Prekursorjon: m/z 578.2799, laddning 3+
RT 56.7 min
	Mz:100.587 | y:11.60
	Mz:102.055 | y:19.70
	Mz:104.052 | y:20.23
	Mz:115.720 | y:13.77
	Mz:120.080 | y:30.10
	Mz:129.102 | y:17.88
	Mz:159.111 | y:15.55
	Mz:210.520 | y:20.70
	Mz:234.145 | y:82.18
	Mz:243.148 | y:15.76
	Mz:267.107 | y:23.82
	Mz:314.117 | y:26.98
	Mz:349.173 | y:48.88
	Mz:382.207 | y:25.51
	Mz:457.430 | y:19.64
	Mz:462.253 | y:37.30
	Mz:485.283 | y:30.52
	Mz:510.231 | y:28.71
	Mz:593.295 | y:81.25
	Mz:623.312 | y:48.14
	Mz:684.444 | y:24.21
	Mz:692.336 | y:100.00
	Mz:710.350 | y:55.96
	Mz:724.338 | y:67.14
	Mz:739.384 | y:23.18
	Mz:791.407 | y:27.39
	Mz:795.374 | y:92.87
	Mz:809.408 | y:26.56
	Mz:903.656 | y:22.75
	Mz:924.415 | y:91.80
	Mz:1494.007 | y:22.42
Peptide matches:
- EHSVGLSVEAMMLDSK (near certain)
Modified residues: none
Molecular formula: C72H121N19O26S2
Precursor error: +0.4 ppm
Explained intensity: 74%
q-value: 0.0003
Measured neutral mass: 1731.818 Da
Residues whose order the peaks leave open: E1-H2, S3-G5, S15-K16
Ions assigned: [(102.055, "a1"), (104.052, "M immonium"), (129.102, "y1-H2O"), (234.145, "y2"), (267.107, "b2"), (349.173, "y3"), (462.253, "y4"), (510.231, "b5"), (593.295, "y5"), (623.312, "b6"), (692.336, "b7-H2O"), (710.350, "b7"), (724.338, "y6"), (791.407, "b8-H2O"), (795.374, "y7"), (809.408, "b8"), (924.415, "y8")]

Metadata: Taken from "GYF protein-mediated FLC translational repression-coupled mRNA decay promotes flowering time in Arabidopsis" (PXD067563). The sample analysed here came from Arabidopsis thaliana. Sample conditions: material: seedlings; time: 1 week old; genotype: gyf-1 complemented with pGYF1-GYF1-GFP; treatment: GFP-Trap pull-down; extract: GFP-Trap immunoprecipitate, on-bead digest. The digest was prepared with trypsin. The mass spectrometer used was Orbitrap Eclipse, with HCD as the fragmentation method.